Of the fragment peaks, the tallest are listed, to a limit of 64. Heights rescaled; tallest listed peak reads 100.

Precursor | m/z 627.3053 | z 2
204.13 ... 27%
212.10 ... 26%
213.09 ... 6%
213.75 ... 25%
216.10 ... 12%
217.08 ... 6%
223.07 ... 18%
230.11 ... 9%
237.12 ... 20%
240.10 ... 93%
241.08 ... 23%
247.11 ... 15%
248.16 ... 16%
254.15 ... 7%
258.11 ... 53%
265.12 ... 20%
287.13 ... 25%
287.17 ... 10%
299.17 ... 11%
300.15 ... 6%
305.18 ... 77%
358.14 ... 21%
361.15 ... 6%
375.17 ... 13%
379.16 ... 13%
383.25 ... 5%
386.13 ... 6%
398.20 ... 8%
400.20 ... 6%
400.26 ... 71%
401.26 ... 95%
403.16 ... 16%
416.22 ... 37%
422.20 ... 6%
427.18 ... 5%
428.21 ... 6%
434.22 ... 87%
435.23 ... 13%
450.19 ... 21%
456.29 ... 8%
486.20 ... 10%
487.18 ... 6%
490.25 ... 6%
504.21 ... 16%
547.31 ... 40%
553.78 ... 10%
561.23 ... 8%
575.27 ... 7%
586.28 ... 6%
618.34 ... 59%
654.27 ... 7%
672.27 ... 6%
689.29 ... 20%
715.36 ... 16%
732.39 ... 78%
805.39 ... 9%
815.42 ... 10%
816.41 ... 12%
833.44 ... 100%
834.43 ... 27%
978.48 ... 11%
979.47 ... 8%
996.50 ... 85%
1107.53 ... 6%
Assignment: EQYTNAIEGTK
Certainty: 99%
Lower-ranked matches: nothing close
From protein: Non-muscle caldesmon (Cald1, Q62736)
Residues: 418-428
Taxon: Rattus norvegicus
Measured neutral mass: 1252.596 Da
Order taken from the database: E1-Q2, T10-K11
Peak identities: [(833.44, "y8"), (240.10, "b2-H2O"), (434.22, "y4"), (996.50, "y9"), (732.39, "y7"), (305.18, "y3"), (618.34, "y6"), (258.11, "b2"), (547.31, "y5"), (416.22, "y4-H2O"), (241.08, "b2-NH3"), (689.29, "b6-H2O"), (265.12, "internal YT"), (403.16, "b3-H2O"), (504.21, "b4-H2O"), (248.16, "y2"), (715.36, "y7-NH3"), (247.11, "internal YT-H2O"), (379.16, "internal YTN"), (816.41, "y8-NH3"), (216.10, "internal TN"), (299.17, "internal NAI"), (978.48, "y9-H2O"), (553.78, "y10-H2O^2"), (287.17, "y3-H2O"), (815.42, "y8-H2O"), (230.11, "a2"), (979.47, "y9-NH3"), (1107.53, "y10-NH3"), (361.15, "internal YTN-H2O")]

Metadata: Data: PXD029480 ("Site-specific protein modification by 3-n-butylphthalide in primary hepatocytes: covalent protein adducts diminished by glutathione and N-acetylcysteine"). The analysed material came from Rattus norvegicus. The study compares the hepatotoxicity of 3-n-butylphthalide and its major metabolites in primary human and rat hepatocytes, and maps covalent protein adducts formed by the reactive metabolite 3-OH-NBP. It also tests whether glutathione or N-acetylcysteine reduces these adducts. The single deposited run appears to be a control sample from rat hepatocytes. Primary rat hepatocyte proteins digested and analysed by LC-MS/MS on a Q Exactive HF-X to identify 3-OH-NBP-modified Cys, Lys and Ser sites. Cleavage enzyme: trypsin. These spectra were measured on Q Exactive HF-X.